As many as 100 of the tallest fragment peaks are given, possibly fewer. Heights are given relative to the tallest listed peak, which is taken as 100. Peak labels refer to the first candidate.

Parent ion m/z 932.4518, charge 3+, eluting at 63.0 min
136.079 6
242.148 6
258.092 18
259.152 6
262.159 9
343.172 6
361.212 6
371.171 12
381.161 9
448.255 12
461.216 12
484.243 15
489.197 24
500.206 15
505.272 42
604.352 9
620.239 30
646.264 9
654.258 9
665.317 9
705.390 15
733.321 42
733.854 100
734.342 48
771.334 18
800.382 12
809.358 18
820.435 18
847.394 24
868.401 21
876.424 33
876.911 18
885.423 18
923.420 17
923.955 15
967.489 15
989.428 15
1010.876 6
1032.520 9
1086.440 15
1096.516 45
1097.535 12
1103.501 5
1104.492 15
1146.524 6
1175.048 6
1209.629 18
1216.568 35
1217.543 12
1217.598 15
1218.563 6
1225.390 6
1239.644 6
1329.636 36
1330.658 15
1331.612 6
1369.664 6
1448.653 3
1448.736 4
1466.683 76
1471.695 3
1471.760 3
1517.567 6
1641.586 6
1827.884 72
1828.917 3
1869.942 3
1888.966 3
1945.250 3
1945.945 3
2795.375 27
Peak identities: 361.212 -> y3, 448.255 -> y4, 505.272 -> y5, 604.352 -> y6, 705.390 -> y7, 967.489 -> y9, 484.243 -> y9^2+, 1096.516 -> y10, 1209.629 -> y11, 1369.664 -> y12, 1466.683 -> y13, 733.854 -> y13^2+, 489.197 -> b4, 620.239 -> b5, 733.321 -> b6, 989.428 -> b8, 1103.501 -> b9, 1216.568 -> b10, 1329.636 -> b11, 1086.440 -> b9-NH3, 242.148 -> int(IQ), 258.092 -> int(PC(+57.02)), 371.171 -> int(QQN)
Putative peptide: (-17.03)-QVDYMIQQNLIPC(+57.02)IEFDTVGSVSR (secure)
Elemental formula: C122H191N31O40S2
Calculated mass: 2794.3306 Da
Cleavages seen: 16 of 23
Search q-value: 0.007
Observed mass: 2794.334 Da
Order taken from the database: Q1-Y4, F16-D17, V22-R24

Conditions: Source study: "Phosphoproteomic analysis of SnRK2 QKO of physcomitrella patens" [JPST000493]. Conditions of this sample: organism: Physcomitrella patens. Enzymatic digestion was performed using trypsin. MS/MS acquired on TripleTOF 5600.